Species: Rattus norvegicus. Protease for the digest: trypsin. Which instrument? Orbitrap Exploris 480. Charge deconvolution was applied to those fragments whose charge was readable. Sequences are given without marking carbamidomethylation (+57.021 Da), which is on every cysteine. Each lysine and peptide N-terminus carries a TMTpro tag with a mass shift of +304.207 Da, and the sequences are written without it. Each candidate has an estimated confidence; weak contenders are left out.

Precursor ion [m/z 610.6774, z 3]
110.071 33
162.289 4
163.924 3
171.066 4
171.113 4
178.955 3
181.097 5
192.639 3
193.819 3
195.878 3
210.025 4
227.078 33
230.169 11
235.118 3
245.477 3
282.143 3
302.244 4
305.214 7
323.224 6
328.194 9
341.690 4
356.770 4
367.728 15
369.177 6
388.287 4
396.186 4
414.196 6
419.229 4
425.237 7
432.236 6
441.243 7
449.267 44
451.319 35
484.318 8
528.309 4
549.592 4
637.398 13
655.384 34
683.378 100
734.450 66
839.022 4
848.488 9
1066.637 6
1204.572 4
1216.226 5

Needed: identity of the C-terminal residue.
K (lysine).

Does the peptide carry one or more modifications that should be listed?
Negative.

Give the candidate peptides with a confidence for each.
{"GSPHPTTNPWK": 0.99}

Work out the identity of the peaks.
  110.071 immonium H
  235.118 internal-PH
  305.214 tag ion
  367.728 y3^2
  414.196 internal-PTTN
  432.236 b6-18^2
  441.243 b6^2
  449.267 b2
  451.319 y1
  528.309 b3-18
  637.398 y2
  655.384 a4
  683.378 b4
  734.450 y3
  848.488 y4

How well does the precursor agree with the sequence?
Expected m/z 610.6766; deviation +1.2 ppm.

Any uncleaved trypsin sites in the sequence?
No.

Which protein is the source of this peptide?
Ubiquitin carboxyl-terminal hydrolase 30 (Usp30, D3ZPG5), residues 209 to 219.

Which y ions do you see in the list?
y1, y2, y3 and y4.